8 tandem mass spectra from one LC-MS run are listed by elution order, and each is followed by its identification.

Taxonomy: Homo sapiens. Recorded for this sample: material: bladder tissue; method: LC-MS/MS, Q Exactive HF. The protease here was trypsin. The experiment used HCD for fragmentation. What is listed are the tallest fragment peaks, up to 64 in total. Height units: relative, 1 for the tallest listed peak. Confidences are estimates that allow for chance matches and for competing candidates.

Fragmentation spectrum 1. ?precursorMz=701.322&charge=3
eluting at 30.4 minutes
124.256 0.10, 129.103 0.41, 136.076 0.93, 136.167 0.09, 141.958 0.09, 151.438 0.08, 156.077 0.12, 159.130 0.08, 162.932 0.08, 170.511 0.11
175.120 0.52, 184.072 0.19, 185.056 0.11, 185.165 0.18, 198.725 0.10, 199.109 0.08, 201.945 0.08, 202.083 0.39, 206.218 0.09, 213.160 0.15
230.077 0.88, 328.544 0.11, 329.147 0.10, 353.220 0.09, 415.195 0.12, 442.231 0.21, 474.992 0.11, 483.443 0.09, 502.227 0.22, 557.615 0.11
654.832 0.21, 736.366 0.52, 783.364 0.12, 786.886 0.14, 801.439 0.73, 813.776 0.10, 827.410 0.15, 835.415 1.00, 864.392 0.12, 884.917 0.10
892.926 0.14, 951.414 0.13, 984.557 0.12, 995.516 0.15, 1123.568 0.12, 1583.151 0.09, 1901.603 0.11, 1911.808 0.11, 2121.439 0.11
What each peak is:
- y1 +R, 175.120
- y6, 801.439
- y8 +GH, 995.516
- y9 +Q, 1123.568
- y11++ +GQ, 654.832
- y12++ +Y, 736.366
- y13++ +T, 786.886
- y14++ +P, 835.415
- y15++ +D, 892.926
- b2 +ND, 230.077
- a2, 202.083
- internal-PT, 199.109
- immonium Y, 136.076
Leading candidate: NDSDPTYGQQGHPNTWKR with an M+1 precursor
Reliability: 0.90
Competing matches: none close
Calculated mass: 2099.9409 Da | Source protein: Lipoma-preferred partner (LPP, Q93052)

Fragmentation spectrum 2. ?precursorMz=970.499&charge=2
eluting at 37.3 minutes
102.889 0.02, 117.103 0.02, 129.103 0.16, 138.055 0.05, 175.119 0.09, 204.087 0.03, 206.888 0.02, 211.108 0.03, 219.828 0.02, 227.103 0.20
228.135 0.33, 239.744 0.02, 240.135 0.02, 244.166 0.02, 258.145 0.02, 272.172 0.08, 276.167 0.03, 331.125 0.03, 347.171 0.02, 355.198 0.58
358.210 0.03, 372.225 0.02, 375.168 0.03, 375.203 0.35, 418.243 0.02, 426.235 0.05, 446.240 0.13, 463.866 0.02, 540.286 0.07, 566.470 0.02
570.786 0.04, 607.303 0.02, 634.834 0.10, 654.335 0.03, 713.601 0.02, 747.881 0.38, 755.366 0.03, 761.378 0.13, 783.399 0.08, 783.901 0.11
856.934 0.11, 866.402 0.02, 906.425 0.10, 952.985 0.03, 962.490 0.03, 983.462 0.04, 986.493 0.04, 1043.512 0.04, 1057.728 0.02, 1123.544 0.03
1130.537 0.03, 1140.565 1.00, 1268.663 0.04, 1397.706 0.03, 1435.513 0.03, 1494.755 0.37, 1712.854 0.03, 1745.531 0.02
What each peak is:
- y1 +R, 175.119
- y2 +T, 276.167
- y7, 761.378
- y9 +PQ, 986.493
- y10 +G, 1043.512
- y11 +P, 1140.565
- y11++, 570.786
- y12 +K, 1268.663
- y12++, 634.834
- y13 +E, 1397.706
- y14 +P, 1494.755
- y14++, 747.881
- y15++ +A, 783.399
- y16 +F, 1712.854
- y16++, 856.934
- b2 +VQ, 228.135
- b3 +F, 375.203
- b4 +A, 446.240
- y11-NH3, 1123.544
- b2-NH3, 211.108
- a4, 418.243
- internal-PE, 227.103
- internal-EK-H2O, 240.135
- internal-EK, 258.145
- internal-QFA, 347.171
- internal-PEK, 355.198
- internal-APEK, 426.235
- y15++ isotope, 783.901
Leading candidate: VQFAPEKPGPQPSAETTR
Reliability: 0.99
Competing matches: none close
Calculated mass: 1938.9799 Da | Source protein: Beta-arrestin-2 (ARRB2, P32121)
Further peaks fit a co-eluting peptide: SQDSYNNFTNNNPGNPR (2+, m/z 969.92): y2 272.172, b3 331.125, y5 540.286, y6 654.335, y9 983.462, y10 1130.537

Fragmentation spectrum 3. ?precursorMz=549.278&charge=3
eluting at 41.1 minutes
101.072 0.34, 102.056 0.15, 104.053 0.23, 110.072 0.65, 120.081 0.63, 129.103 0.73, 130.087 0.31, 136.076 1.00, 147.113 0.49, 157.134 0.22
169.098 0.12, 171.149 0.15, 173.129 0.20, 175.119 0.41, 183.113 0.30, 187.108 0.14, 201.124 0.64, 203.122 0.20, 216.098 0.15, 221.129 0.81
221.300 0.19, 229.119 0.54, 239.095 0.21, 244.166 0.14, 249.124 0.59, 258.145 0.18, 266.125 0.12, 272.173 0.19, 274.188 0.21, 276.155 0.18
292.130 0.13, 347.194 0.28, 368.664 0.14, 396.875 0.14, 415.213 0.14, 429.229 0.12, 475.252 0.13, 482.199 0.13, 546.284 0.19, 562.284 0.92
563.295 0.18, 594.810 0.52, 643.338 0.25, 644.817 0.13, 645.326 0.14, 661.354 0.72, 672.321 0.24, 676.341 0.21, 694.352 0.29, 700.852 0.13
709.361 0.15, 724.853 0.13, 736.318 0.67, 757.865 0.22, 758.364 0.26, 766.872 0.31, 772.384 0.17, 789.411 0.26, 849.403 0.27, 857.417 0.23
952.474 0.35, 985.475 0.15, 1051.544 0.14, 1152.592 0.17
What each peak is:
- y1 +K, 147.113
- y2 +E, 276.155
- y3 +A, 347.194
- y4 +Q, 475.252
- y5 +S, 562.284
- y6 +V, 661.354
- y7 +Q, 789.411
- y8 +Y, 952.474
- y9 +V, 1051.544
- y10 +T, 1152.592
- y11++ +H, 645.326
- y13++ +AG, 709.361
- y14++ +D, 766.872
- b2 +LD, 229.119
- b7, 694.352
- b8 +Y, 857.417
- b9 +Q, 985.475
- y1-H2O, 129.103
- y1-NH3, 130.087
- y2-H2O, 258.145
- y6-H2O, 643.338
- y7-NH3, 772.384
- y14-H2O++, 757.865
- y14-NH3++, 758.364
- b7-H2O, 676.341
- a2, 201.124
- internal-VS-H2O, 169.098
- internal-VS, 187.108
- internal-SQ, 216.098
- internal-AGH, 266.125
- internal-YQ, 292.130
- immonium Q, 101.072
- immonium E, 102.056
- immonium H, 110.072
- immonium Y, 136.076
Leading candidate: LDAGHTVYQVSQAEK
Reliability: 0.99
Competing matches: none close
Calculated mass: 1644.8107 Da | Source protein: von Willebrand factor A domain-containing protein 8 (VWA8, A3KMH1)

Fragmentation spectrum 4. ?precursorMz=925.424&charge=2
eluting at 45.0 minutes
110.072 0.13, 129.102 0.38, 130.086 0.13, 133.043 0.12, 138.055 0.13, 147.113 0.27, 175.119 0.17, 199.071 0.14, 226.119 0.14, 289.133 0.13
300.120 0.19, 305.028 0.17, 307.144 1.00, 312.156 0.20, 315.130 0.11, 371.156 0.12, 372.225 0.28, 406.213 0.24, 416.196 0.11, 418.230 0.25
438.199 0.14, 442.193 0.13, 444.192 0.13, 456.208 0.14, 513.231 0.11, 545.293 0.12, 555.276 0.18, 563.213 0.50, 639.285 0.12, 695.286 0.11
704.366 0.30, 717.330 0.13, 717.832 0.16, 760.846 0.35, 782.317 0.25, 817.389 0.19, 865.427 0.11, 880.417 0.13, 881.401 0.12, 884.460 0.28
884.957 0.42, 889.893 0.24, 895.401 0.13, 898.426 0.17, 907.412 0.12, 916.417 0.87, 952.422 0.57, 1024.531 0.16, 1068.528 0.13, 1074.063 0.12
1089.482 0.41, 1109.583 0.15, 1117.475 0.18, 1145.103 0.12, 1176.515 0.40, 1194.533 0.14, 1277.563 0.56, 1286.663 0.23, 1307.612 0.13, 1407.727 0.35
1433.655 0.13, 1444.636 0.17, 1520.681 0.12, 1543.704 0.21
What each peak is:
- y1 +K, 147.113
- y2 +C(+57.02), 307.144
- y3 +V, 406.213
- y5 +C(+57.02)E, 695.286
- y6 +S, 782.317
- y7 +L, 895.401
- y8 +G, 952.422
- y9 +H, 1089.482
- y10 +S, 1176.515
- y11 +T, 1277.563
- y11++, 639.285
- y13 +GV, 1433.655
- y13++, 717.330
- y14 +S, 1520.681
- y14++, 760.846
- y15++ +L, 817.389
- b9, 898.426
- b11 +GL, 1068.528
- b14 +SC(+57.02)E, 1444.636
- b15 +V, 1543.704
- y1-H2O, 129.102
- y1-NH3, 130.086
- y2-H2O, 289.133
- b2-H2O, 199.071
- b3-H2O, 312.156
- b5-H2O, 456.208
- b6-H2O, 555.276
- b9-H2O, 880.417
- p-H2O++, 916.417
- immonium H, 110.072
- immonium C(cam), 133.043
- y13++ isotope, 717.832
Leading candidate: ESLSGVTSHGLSC(+57.02)EVC(+57.02)K
Reliability: 0.99
Competing matches: none close
Calculated mass: 1848.8346 Da | Source protein: Diacylglycerol kinase eta (DGKH, Q86XP1)

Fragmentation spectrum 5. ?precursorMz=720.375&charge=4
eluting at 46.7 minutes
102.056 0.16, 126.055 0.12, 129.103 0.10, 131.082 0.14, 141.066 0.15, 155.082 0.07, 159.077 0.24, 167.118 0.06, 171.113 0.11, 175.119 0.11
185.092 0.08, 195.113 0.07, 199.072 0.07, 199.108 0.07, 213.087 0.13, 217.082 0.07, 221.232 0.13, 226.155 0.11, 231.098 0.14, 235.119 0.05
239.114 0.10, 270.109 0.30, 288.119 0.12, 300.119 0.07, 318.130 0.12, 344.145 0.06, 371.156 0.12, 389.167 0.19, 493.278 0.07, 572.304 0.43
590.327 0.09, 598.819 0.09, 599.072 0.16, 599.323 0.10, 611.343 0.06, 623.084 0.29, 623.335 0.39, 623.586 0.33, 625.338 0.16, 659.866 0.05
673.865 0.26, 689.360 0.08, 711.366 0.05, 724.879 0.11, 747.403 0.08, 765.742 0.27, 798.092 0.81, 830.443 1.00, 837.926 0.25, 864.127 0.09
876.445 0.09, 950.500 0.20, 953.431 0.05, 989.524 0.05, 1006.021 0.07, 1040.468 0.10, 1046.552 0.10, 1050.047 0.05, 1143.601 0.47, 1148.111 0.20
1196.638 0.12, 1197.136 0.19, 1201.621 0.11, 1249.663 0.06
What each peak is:
- y1 +R, 175.119
- y6, 747.403
- y7 +E, 876.445
- y8 +L, 989.524
- y9 +G, 1046.552
- y10 +P, 1143.601
- y10++, 572.304
- y12++ +PH, 689.360
- y13++ +A, 724.879
- y15++ +PE, 837.926
- y17++ +PK, 950.500
- y19++ +AQ, 1050.047
- y21++ +PV, 1148.111
- y21+++, 765.742
- y22++ +P, 1196.638
- y22+++, 798.092
- y23+++ +P, 830.443
- y24+++ +T, 864.127
- b2 +AS, 159.077
- b3 +E, 288.119
- b4 +T, 389.167
- y18-NH3++, 1006.021
- b2-H2O, 141.066
- b3-H2O, 270.109
- b4-H2O, 371.156
- a2, 131.082
- internal-PG, 155.082
- internal-PP-CO, 167.118
- internal-VA, 171.113
- internal-PP, 195.113
- internal-SE-H2O, 199.072
- internal-TP, 199.108
- internal-ET-H2O, 213.087
- internal-SE, 217.082
- internal-PK, 226.155
- internal-ET, 231.098
- internal-PH, 235.119
- internal-SET-H2O, 300.119
- internal-SET, 318.130
- internal-PPVAQ, 493.278
- internal-PPPVAQ, 590.327
- immonium E, 102.056
- y22++ isotope, 1197.136
Leading candidate: ASETPPPVAQPKPEAPHPGLETTLQER with an M+1 precursor
Reliability: 0.90
Competing matches: none close
Calculated mass: 2876.4668 Da | Source protein: Coiled-coil and C2 domain-containing protein 1A (CC2D1A, Q6P1N0)

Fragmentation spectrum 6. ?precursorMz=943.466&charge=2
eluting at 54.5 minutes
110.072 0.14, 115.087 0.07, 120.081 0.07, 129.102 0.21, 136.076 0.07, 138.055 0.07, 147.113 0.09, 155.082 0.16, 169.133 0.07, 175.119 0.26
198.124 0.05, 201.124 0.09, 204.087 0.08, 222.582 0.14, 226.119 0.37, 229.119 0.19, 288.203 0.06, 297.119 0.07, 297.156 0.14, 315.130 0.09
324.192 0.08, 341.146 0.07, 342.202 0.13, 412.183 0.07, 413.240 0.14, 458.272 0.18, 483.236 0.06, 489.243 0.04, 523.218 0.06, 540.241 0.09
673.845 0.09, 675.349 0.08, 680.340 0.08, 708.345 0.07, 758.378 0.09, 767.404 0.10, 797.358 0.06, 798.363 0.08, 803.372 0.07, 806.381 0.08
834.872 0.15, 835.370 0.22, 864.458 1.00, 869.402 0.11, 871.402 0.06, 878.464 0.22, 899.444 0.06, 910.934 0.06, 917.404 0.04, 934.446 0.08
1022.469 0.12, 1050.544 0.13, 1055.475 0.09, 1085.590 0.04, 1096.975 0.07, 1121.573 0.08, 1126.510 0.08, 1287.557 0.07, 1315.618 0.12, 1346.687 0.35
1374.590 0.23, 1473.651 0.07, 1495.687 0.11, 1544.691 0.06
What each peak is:
- y1 +R, 175.119
- y4 +SPV, 458.272
- y7 +PPD, 767.404
- y8 +P, 864.458
- y9 +W, 1050.544
- y10 +A, 1121.573
- y12 +PQ, 1346.687
- y12++, 673.845
- b3 +QAD, 315.130
- b4 +P, 412.183
- b5 +Q, 540.241
- b9, 1022.469
- b3-H2O, 297.119
- b5-NH3, 523.218
- internal-PQA, 297.156
- internal-DPQ, 341.146
- internal-PQAW, 483.236
- internal-PQPQAW, 708.345
Leading candidate: QADPQPQAWPPPDSPVR
Reliability: 0.99
Competing matches: none close
Calculated mass: 1884.9119 Da | Source protein: KN motif and ankyrin repeat domain-containing protein 2 (KANK2, Q63ZY3)

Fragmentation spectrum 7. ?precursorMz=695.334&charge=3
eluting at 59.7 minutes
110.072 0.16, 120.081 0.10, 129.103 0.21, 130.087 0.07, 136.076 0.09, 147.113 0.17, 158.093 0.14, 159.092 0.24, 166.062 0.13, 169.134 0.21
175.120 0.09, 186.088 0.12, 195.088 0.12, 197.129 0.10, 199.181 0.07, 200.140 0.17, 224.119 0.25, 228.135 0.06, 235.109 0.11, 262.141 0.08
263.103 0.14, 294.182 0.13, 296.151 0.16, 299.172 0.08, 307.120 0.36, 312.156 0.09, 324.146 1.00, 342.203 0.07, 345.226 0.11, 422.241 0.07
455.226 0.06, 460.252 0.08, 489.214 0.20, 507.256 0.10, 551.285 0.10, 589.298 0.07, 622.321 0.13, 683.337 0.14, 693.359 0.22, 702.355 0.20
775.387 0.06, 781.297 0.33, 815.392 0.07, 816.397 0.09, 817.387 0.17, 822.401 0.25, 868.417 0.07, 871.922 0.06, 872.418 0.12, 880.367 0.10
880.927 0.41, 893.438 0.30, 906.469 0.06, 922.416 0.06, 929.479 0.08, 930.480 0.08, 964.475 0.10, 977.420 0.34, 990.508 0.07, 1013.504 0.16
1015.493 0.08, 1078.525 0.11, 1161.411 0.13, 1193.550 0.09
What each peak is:
- y1 +K, 147.113
- y2 +F, 294.182
- y3 +Q, 422.241
- y4 +E, 551.285
- y5 +A, 622.321
- y6 +A, 693.359
- y7 +E, 822.401
- y8 +A, 893.438
- y9 +A, 964.475
- y10 +N, 1078.525
- y11 +D, 1193.550
- y16++, 880.927
- b2 +WH, 324.146
- y1-H2O, 129.103
- y1-NH3, 130.087
- y16-H2O++, 871.922
- y16-NH3++, 872.418
- a2, 296.151
- internal-NA-CO, 158.093
- internal-NA, 186.088
- internal-NL-CO, 200.140
- internal-NL, 228.135
- internal-PDKN, 455.226
- internal-PDKNLD, 683.337
- immonium H, 110.072
- immonium F, 120.081
- immonium W, 159.092
Leading candidate: WHPDKNLDNAAEAAEQFK
Reliability: 0.99
Competing matches: none close
Calculated mass: 2082.9759 Da | Source protein: DnaJ homolog subfamily C member 21 (DNAJC21, Q5F1R6)

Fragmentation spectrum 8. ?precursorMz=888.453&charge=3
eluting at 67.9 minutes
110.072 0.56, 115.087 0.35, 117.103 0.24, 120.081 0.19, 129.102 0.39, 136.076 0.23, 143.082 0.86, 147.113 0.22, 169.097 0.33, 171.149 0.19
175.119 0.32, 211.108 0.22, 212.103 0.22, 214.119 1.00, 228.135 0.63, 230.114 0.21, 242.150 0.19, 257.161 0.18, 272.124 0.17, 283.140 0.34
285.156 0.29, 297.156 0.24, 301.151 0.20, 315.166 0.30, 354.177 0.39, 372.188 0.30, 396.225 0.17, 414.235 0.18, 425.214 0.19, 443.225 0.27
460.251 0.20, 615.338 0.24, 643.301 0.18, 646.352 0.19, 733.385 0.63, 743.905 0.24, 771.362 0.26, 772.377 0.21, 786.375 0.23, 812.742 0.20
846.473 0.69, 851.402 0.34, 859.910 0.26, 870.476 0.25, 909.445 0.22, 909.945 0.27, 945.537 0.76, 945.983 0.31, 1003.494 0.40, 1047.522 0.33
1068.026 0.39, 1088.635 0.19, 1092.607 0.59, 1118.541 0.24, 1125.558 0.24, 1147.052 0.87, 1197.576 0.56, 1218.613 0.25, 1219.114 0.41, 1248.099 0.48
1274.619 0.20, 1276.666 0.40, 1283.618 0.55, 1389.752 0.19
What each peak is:
- y1 +R, 175.119
- y4 +SPT, 460.251
- y6 +SV, 646.352
- y7 +S, 733.385
- y8 +I, 846.473
- y9 +V, 945.537
- y10 +F, 1092.607
- y11++ +H, 615.338
- y14++ +GLS, 743.905
- y20++, 1125.558
- y22++ +SV, 1218.613
- y22+++, 812.742
- b2 +VQ, 228.135
- b3 +S, 315.166
- b4 +V, 414.235
- b14++, 786.375
- b15++ +F, 859.910
- b16++ +V, 909.445
- y4-NH3, 443.225
- b2-NH3, 211.108
- b3-H2O, 297.156
- b4-H2O, 396.225
- b15-NH3++, 851.402
- internal-KQ, 257.161
- internal-DKQ, 372.188
- immonium H, 110.072
- immonium F, 120.081
- immonium Y, 136.076
- b16++ isotope, 909.945
- y22++ isotope, 1219.114
Leading candidate: VQSVDKQYNDGLSHFVISSVSPTR
Reliability: 0.99
Competing matches: none close
Calculated mass: 2662.3351 Da | Source protein: Laminin subunit alpha-4 (LAMA4, Q16363)